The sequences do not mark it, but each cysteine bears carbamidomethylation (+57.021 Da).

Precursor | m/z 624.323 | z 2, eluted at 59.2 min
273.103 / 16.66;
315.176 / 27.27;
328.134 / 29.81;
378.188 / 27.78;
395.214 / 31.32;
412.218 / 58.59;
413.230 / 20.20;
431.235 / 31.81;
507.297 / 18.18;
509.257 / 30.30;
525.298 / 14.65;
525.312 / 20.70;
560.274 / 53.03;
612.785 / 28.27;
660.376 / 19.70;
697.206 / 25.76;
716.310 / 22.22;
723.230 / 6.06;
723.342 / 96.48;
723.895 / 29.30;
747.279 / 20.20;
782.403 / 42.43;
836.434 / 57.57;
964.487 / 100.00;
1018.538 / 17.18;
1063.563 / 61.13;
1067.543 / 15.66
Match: PSVQLYSSNPR
Chance of being right: 99%
Other contenders: -
Molecular formula: C54H86N16O18
Calculated monoisotopic mass: 1246.6306 Da
Share of listed intensity explained: 50%
Specificity: one end was not made by the enzyme
Labelled peaks: b4 (412.218); b5-H2O (507.297); b5 (525.298); y5 (560.274); y6 (723.342); y7 (836.434); y8 (964.487); y9 (1063.563)

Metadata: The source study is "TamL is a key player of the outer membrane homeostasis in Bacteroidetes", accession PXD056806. Taxonomy: Flavobacterium johnsoniae. Conditions of this sample: medium: CYE medium. enzyme=trypsin. For these measurements the instrument was timsTOF Pro.